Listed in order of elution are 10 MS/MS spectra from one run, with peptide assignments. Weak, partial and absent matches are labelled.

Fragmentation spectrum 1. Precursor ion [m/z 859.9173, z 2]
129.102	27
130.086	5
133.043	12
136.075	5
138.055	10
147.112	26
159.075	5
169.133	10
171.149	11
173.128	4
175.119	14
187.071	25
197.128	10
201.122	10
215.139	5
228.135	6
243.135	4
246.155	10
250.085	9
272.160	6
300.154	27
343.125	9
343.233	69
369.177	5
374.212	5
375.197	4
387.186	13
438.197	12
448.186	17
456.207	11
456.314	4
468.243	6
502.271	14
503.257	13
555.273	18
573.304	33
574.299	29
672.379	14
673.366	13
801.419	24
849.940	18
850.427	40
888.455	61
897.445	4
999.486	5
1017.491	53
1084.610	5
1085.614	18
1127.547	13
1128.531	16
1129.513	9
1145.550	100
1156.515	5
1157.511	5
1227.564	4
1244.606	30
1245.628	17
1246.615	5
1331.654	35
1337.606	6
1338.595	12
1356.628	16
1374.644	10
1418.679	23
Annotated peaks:
1145.55  y10+
888.46  y8+
1017.49  y9+
850.43  p-H2O++
1331.65  y12+
1244.61  y11+
574.30  y5+
300.15  b3+
187.07  b2+
801.42  y7+
1418.68  y13+
555.27  b6-H2O+
1128.53  y10-NH3+
175.12  y1+
673.37  y6+
503.26  y4+
387.19  b4+
1127.55  y10-H2O+
456.21  b5-H2O+
201.12  int. LS
246.16  y2+
272.16  a3+
228.14  int. VQ
999.49  y9-H2O+
374.21  y3+
159.08  a2+
369.18  b4-H2O+
173.13  int. LS-CO
Interpretation: DALSSVQESQVAQ(+0.98)QAR selected as M+1
Certainty: good, 90%
Matched intensity: 58%
Cleavages seen: 14 of 15
Protein: Apolipoprotein C-III (APOC3, P02656)
Position in protein: 45-60
Taxon: Homo sapiens

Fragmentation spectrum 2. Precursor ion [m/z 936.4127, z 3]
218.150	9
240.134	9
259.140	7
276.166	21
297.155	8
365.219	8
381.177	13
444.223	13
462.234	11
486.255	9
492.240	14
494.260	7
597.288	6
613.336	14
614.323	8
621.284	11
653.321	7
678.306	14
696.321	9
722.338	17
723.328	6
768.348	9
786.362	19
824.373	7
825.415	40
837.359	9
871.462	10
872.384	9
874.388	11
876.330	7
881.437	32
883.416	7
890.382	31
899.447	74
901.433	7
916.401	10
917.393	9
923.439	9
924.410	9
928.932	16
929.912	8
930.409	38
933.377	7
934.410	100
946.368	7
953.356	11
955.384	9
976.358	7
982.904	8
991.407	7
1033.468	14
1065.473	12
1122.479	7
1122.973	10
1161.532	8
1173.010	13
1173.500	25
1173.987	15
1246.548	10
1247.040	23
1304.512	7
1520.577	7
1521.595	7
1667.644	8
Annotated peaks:
825.42  y7+
930.41  p-H2O+++
1173.50  y20++
1247.04  y21++
678.31  b6+
613.34  y5+
444.22  b4-H2O+
1065.47  y18++
874.39  y22+++
462.23  b4+
1122.97  y19++
218.15  y2+
365.22  y3+
982.90  b17-H2O++
297.16  b3-H2O+
991.41  b9-H2O+
Interpretation: EGKFTDSEN(+0.98)VC(+57.02)QERDADPDTFFAK
Certainty: tentative, 40%
Not ruled out: EGKFTDSENVC(+57.02)QERDADPDTFFAK selected as M+1, speculative, 25%; EGKFTDSENVC(+57.02)Q(+0.98)ERDADPDTFFAK, speculative, 25%
Protein: Afamin (AFM, P43652)
Position in protein: 330-353
Taxon: Homo sapiens

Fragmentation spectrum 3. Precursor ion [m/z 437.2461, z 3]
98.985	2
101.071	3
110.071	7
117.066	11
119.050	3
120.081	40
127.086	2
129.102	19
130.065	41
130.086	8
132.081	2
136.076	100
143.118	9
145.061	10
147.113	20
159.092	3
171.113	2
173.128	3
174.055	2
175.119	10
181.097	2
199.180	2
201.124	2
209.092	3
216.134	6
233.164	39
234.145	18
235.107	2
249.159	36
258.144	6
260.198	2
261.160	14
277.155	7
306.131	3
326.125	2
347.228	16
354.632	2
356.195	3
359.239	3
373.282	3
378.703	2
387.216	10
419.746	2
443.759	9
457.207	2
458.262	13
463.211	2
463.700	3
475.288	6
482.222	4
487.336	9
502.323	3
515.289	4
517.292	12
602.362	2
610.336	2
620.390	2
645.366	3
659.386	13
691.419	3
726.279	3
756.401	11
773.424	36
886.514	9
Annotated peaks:
136.08  Imm-Y
120.08  Imm-F
233.16  int. LF-CO
249.16  a2+
773.42  y7+
261.16  int. LF
659.39  y6+
517.29  y9++
756.40  y7-NH3+
387.22  y7++
175.12  y1+
487.34  y4+
886.51  y8+
443.76  y8++
277.16  b2+
359.24  y3+
602.36  y5+
378.70  y7-NH3++
Interpretation: YLFLNGN(+0.98)KLAR
Certainty: firm, 99%
Precursor mass error: -1.9 ppm
Matched intensity: 57%
Cleavages seen: 8 of 10
Protein: Leucine-rich alpha-2-glycoprotein (LRG1, P02750)
Position in protein: 240-250
Taxon: Homo sapiens

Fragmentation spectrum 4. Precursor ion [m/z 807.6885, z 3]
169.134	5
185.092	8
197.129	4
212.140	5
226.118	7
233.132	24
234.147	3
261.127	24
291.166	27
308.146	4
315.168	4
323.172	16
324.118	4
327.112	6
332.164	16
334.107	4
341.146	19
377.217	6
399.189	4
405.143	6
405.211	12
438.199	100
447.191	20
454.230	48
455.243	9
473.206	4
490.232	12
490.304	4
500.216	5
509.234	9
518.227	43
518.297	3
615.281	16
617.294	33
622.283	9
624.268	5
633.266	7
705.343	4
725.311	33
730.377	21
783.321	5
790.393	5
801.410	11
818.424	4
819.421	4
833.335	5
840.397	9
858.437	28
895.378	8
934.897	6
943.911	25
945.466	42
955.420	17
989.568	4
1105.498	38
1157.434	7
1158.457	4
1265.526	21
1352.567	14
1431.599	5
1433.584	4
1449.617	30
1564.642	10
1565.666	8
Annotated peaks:
447.19  y9-NH3++
615.28  y11++
1352.57  b14+
622.28  y5+
Interpretation: HGSGSGQSSSYGPYRSGSGWSSSR selected as M+3
Certainty: tentative, 50%

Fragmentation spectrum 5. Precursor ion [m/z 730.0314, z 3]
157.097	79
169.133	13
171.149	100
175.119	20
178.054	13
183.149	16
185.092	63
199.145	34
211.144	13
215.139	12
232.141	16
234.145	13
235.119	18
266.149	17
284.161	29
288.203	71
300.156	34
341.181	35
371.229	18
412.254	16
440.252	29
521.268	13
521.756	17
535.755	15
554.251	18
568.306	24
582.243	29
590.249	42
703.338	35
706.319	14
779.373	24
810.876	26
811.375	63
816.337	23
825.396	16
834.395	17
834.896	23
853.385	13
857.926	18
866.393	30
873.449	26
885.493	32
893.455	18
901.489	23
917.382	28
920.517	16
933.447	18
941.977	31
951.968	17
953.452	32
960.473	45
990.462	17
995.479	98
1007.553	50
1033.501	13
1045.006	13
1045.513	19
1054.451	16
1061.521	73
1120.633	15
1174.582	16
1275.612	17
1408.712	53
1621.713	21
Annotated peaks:
171.15  a2+
995.48  y17++
288.20  y2+
1408.71  y11+
199.15  b2+
901.49  y7+
175.12  y1+
1045.51  y18++ 13C
1045.01  y18++
Interpretation: VVGGC(+57.02)VAHPHSWPW(+15.99)QVSLR
Certainty: speculative, 20%
Not ruled out: VVGGC(+57.02)VAHPHSW(+15.99)PWQVSLR, speculative, 15%
Same sequence; the site is what is uncertain.

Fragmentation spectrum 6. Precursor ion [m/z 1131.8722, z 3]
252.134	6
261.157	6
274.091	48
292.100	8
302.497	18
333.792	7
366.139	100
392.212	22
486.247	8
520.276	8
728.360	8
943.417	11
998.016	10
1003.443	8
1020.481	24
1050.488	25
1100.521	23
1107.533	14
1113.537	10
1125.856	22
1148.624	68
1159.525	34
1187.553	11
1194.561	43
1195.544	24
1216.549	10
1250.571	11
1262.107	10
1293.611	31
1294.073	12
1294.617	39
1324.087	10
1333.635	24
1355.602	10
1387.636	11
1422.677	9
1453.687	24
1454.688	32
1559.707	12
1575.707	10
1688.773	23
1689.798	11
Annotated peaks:
1194.56  y12+
1294.62  y13+ 13C
1454.69  y26++
1293.61  y13+
1333.64  y24++
1020.48  b8+
1100.52  b18++
1688.77  y16+
392.21  y4+
1125.86  p-H2O+++
1107.53  y11+
1559.71  y15+
1187.55  b20++
1250.57  b10+
1575.71  b13-NH3+
1422.68  y14+
486.25  b4+
1003.44  b8-NH3+
520.28  y5+
728.36  b6+
Interpretation: KDIENQYETQ(+0.98)ITQIEHEVSSSGQEVQSSAK
Certainty: fair, 70%
Not ruled out: KDIENQYETQITQ(+0.98)IEHEVSSSGQEVQSSAK, speculative, 10%
Same sequence; the site is what is uncertain.

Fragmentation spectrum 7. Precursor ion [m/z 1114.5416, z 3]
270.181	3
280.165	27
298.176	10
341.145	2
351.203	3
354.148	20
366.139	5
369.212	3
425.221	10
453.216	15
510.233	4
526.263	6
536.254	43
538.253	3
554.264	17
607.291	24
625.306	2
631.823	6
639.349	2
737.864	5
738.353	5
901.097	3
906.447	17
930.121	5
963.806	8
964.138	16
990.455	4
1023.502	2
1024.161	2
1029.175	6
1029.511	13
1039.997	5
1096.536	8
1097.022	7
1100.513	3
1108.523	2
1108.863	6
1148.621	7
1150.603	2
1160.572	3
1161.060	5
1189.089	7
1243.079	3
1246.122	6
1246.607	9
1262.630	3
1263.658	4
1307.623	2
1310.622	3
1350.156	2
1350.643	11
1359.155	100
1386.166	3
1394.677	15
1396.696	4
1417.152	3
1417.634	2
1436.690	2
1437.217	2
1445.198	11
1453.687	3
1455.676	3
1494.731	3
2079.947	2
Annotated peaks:
1359.16  y24++
536.25  b5-H2O+
280.17  int. PVT-H2O
607.29  b6-H2O+
354.15  b3+
554.26  b5+
1394.68  y25++
453.22  b4+
1029.51  y28+++ 13C
1350.64  y24-NH3++
1445.20  y26++
425.22  a4+
298.18  int. PVT
1246.61  b12-NH3+
1096.54  y19++
1189.09  y21++
631.82  y10++
1108.86  p-NH3+++
526.26  int. PENGK
1246.12  y22++
1029.18  y28+++
737.86  y12++
1040.00  y18++
990.46  y17++
1263.66  b12+
1262.63  y10+
1494.73  y27++
369.21  int. PVTA
1160.57  y20++
1310.62  y23++
1386.17  y25-NH3++
1108.52  p-H2O+++
1350.16  y24-H2O++
625.31  b6+
1436.69  y26-NH3++
2079.95  b20+
639.35  int. PENGKI
341.15  int. PEN
Interpretation: C(+39.99)LPVTAPENGKIVSSAMEPDREYHFGQAVR
Certainty: tentative, 40%

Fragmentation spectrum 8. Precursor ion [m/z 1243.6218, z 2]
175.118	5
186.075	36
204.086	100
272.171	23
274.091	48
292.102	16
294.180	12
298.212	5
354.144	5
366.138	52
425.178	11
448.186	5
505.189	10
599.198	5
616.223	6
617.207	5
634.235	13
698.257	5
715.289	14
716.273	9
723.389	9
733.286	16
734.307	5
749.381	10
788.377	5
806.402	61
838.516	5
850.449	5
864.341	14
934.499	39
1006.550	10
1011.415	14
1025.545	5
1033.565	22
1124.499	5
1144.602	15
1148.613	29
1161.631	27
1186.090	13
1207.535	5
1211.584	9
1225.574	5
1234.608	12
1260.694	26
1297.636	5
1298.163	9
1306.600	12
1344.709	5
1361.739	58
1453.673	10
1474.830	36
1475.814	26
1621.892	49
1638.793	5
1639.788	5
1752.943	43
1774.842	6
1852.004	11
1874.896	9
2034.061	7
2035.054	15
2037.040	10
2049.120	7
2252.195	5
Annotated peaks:
806.40  y7+
1361.74  y12+
1621.89  y14+
1752.94  y15+
934.50  y8+
1474.83  y13+
1161.63  y10+
1260.69  y11+
1033.57  y9+
1144.60  y10-NH3+
1011.42  b9+
715.29  b7-H2O+
864.34  b8+
634.24  b6+
294.18  y2+
1306.60  b12-H2O+
1234.61  p-NH3++
1852.00  y16+
749.38  y6+
505.19  b5+
716.27  b7-NH3+
616.22  b6-H2O+
1207.54  b11-H2O+
617.21  b6-NH3+
1344.71  y12-NH3+
1124.50  b10+
Interpretation: SSSNEEVMFLTVQVKGPTQEFK selected as M+1
Certainty: firm, 99%
Matched intensity: 49%
Cleavages seen: 13 of 21
Protein: Alpha-2-macroglobulin (A2M, P01023)
Position in protein: 94-115
Taxon: Homo sapiens

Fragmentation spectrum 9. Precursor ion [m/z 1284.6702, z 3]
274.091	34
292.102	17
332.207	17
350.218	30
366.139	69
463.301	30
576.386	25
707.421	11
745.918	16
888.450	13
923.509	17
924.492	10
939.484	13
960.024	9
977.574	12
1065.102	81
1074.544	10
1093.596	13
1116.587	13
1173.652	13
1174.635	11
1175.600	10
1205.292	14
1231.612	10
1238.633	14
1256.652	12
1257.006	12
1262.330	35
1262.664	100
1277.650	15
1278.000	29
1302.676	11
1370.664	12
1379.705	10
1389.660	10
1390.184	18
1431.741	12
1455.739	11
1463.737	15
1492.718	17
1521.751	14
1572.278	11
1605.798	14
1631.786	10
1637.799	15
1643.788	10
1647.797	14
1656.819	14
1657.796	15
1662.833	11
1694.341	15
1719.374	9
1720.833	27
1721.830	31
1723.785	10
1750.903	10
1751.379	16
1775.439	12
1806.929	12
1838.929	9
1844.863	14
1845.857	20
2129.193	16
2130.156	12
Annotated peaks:
1262.66  p-CH4SO+++
1065.10  y18++
350.22  b3+
463.30  b4+
1278.00  p-H2O+++
576.39  b5+
332.21  b3-H2O+
923.51  b8+
1492.72  b13+
2129.19  y18+
745.92  y12++
1637.80  y29++
1657.80  b16-CH4SO+
1694.34  y30++
1205.29  y32+++
1605.80  y29-CH4SO++
1521.75  y27++
1093.60  b10+
1370.66  y24-NH3++
977.57  y8+
1455.74  y26-NH3++
707.42  b6+
1572.28  y28++
1379.71  b25++
1750.90  y31++
960.02  y16++
Interpretation: HVIILMTDGLHN(+0.98)M(+15.99)GGDPITVIDEIRDLLYIGKDR selected as M+2
Certainty: good, 90%
Matched intensity: 48%
Cleavages seen: 14 of 33
Protein: Complement factor B (CFB, P00751)
Position in protein: 382-415
Taxon: Homo sapiens

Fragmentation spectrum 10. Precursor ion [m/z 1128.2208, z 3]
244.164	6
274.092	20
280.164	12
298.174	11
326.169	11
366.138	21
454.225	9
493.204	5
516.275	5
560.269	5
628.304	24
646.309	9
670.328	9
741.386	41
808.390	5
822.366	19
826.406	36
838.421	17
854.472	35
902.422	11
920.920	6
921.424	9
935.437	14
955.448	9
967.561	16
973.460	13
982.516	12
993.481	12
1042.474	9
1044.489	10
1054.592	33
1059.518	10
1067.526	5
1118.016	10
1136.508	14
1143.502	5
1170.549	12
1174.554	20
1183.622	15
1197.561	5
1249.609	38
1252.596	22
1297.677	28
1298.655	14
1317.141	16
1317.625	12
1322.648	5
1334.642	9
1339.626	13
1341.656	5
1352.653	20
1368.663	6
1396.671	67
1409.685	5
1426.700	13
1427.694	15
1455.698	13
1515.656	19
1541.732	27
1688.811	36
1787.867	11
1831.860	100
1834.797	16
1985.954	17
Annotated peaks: -
Interpretation: none found

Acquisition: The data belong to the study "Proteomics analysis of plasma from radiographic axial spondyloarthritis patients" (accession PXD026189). The sample was sourced from Homo sapiens. Digest: trypsin. Instrument used: Q Exactive HF.